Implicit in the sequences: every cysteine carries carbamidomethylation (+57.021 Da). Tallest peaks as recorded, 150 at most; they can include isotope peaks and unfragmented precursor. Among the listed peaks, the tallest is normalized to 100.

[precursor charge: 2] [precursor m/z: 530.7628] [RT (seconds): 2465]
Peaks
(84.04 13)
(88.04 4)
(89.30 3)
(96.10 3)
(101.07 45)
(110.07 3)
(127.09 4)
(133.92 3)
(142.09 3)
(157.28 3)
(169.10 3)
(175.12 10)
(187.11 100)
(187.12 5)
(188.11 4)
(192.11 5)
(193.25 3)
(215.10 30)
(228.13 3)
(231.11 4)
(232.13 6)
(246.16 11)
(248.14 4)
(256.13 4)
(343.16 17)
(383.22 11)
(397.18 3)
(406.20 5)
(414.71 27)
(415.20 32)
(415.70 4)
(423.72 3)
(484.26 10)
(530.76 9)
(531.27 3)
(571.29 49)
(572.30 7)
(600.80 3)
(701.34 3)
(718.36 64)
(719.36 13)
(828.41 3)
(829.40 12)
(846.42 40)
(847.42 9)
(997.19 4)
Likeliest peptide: DVQFSTHAR [99%]
Mods: none | Elemental formula: C45H69N15O15 | Precursor mass error: +1.2 ppm | Share of listed intensity explained: 87% | Bonds covered: 7 of 8 | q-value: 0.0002 | From protein: Putative mitochondrial RNA binding complex 1 subunit (C3747_40g181, A0A2V2WZN3) | Observed mass: 1059.511 Da | Residues the ladder does not order: D1-V2
Assigned peaks: 84.04 -> imm. Q-17, 88.04 -> a1, 101.07 -> imm. Q, 110.07 -> imm. H, 175.12 -> y1, 187.11 -> a2, 188.11 -> a2 M+1, 215.10 -> b2, 228.13 -> int VQ, 246.16 -> y2, 343.16 -> b3, 383.22 -> y3, 397.18 -> int STHA, 414.71 -> y7-18^2+, 415.20 -> y7-17^2+, 415.70 -> y7-17^2+ M+1, 423.72 -> y7^2+, 484.26 -> y4, 530.76 -> precursor^2+, 571.29 -> y5, 572.30 -> y5 M+1, 701.34 -> y6-17, 718.36 -> y6, 828.41 -> y7-18, 829.40 -> y7-17, 846.42 -> y7, 847.42 -> y7 M+1

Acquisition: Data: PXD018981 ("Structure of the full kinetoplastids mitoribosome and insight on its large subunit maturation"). The study covers Leishmania tarentolae and Trypanosoma cruzi cruzi. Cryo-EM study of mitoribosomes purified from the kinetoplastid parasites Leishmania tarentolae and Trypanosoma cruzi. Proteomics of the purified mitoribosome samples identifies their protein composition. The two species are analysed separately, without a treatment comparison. Digestion: trypsin. Instrument = Q Exactive.